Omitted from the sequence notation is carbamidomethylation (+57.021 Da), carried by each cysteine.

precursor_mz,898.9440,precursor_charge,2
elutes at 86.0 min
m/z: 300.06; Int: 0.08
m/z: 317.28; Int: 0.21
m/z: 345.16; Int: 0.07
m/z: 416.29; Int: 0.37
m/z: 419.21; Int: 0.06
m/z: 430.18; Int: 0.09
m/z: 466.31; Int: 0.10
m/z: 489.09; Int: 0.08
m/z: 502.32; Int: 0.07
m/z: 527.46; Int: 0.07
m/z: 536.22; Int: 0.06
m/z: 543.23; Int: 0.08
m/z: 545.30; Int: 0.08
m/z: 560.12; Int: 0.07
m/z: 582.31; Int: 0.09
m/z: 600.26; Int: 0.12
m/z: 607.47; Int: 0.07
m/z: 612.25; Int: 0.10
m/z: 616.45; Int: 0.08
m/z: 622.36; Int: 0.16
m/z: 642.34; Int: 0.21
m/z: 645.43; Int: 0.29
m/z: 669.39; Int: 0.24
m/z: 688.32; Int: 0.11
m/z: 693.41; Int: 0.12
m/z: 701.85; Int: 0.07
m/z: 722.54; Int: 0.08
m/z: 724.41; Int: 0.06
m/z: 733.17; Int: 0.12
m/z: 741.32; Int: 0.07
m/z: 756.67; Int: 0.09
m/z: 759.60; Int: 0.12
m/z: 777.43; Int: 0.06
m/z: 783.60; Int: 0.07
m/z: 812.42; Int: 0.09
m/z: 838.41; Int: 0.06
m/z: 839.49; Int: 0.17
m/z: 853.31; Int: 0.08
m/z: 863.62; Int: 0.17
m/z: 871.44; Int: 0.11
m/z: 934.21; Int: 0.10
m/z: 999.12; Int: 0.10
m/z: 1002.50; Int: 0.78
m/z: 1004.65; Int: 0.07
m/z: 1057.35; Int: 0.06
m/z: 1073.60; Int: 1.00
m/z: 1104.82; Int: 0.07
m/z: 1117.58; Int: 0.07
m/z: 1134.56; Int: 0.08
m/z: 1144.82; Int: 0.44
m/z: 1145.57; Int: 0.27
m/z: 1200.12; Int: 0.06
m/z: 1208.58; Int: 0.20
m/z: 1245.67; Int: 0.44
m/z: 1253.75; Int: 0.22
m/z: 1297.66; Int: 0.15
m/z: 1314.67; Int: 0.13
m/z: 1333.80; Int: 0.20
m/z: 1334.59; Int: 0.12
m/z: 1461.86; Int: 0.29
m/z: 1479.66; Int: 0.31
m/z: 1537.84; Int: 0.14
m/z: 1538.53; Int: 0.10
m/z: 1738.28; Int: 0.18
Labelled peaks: 317.28 = y3 +GIK | 416.29 = y4 +V | 645.43 = y6 +TQ | 1002.50 = y9 +DNQ | 1073.60 = y10 +A | 1144.82 = y11 +A | 1245.67 = y12 +T | 1479.66 = y14 +FS | 724.41 = b7 | 1537.84 = b15 | 527.46 = y5-NH3 | 1314.67 = y13-H2O | 1461.86 = y14-H2O | 300.06 = b3-H2O | 777.43 = b8-H2O | 1134.56 = b11-H2O
Rank 1: SQ(deam)TFSTAADNQTQVGIK 95%
Theoretical neutral mass: 1795.8588 Da
Cleavages seen: 9 of 16
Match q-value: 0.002
Neutral mass: 1795.873 Da
Residues the ladder does not order: S1-T3, F4-S5, D9-Q11, T12-Q13, I16-K17

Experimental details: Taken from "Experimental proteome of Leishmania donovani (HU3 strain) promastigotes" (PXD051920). The sample is from Leishmania donovani. Experimental condition: strain: HU3; material: promastigote cells; time: mid-logarithmic growth phase; medium: RPMI with 10% fetal bovine serum and hemin. The digesting enzyme was trypsin. Instrument = LTQ Orbitrap Velos. Fragment tolerance: 0.5 m/z.